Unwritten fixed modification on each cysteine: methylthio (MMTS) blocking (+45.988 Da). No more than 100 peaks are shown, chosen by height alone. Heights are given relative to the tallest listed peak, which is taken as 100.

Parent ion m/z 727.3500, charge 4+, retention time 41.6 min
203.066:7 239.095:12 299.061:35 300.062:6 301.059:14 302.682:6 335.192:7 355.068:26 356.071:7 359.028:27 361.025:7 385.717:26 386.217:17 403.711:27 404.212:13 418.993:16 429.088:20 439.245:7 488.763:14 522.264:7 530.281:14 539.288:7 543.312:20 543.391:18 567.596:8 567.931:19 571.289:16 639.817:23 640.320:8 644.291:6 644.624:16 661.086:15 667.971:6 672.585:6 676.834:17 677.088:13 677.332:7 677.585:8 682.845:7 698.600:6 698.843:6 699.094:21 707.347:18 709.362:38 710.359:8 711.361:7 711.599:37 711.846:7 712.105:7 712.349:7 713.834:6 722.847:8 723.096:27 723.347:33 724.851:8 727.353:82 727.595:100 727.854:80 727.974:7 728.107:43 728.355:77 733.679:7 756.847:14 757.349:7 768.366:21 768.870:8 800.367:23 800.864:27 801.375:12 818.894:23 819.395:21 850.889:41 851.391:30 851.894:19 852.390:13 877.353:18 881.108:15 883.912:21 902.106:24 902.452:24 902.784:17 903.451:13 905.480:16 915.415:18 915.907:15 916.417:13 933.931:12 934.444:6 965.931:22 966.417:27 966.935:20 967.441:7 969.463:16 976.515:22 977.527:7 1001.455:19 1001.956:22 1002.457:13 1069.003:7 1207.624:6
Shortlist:
1. DSPGRPVPVATETSSM[Oxidation]HGANETPSGRPR | high
Elemental formula: C118H192N40O44S | Mass error: -1.0 ppm | Share of listed intensity explained: 49% | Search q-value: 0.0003 | Organism: Homo sapiens
Identified fragments: precursor 4+ (727.353), y16 2+ (850.889), b7 (709.362), precursor-NH3 4+ isotope (723.347), y16 2+ isotope (851.391), b8 2+ (403.711), y15 2+ isotope (800.864), precursor-NH3 4+ (723.096), y7 2+ (385.717), y26 3+ (902.106), y12 2+ (639.817), y15 2+ (800.367), y16-CH4SO 2+ (818.894), y18 2+ (965.931), b10 (976.515), y19 2+ isotope (1001.956), y15-CH4SO 2+ (768.366), y16-CH4SO 2+ isotope (819.395), y16 2+ 2nd isotope (851.894), y19 2+ (1001.455), y17 2+ (915.415), y26 4+ (676.834), y7 2+ isotope (386.217), precursor 3+ (969.463), y11 2+ (571.289), b9 (905.480), y14 2+ (756.847), b10 2+ (488.763), b11-H2O 2+ (530.281), y19 2+ 2nd isotope (1002.457), y16 2+ 3rd isotope (852.390), y26 4+ isotope (677.088), b8 2+ isotope (404.212), y18-CH4SO 2+ (933.931), b7 isotope (710.359), y16 3+ (567.596), precursor-H2O 4+ (722.847), y12 2+ isotope (640.320), y14-CH4SO 2+ (724.851), y15-CH4SO 2+ isotope (768.870), y26 4+ 3rd isotope (677.585), b2 (203.066), y6 2+ (335.192), b11 2+ (539.288), b10 isotope (977.527), y26 4+ 2nd isotope (677.332), y14 2+ isotope (757.349), b7 2nd isotope (711.361), y19 3+ (667.971), y18 3+ (644.291)

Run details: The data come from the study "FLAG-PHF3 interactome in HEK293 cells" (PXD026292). Sample source (organism): Homo sapiens. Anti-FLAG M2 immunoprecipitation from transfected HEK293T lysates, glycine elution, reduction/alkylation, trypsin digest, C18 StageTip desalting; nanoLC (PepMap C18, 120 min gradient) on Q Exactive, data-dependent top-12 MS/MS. Conditions of this sample: strain: HEK293T; material: cells (anti-FLAG immunoprecipitate); time: 48 h after transfection; extract: glycine eluate, trypsin digest. Enzymatic digestion was performed using trypsin. Data were collected with HCD fragmentation on Q Exactive.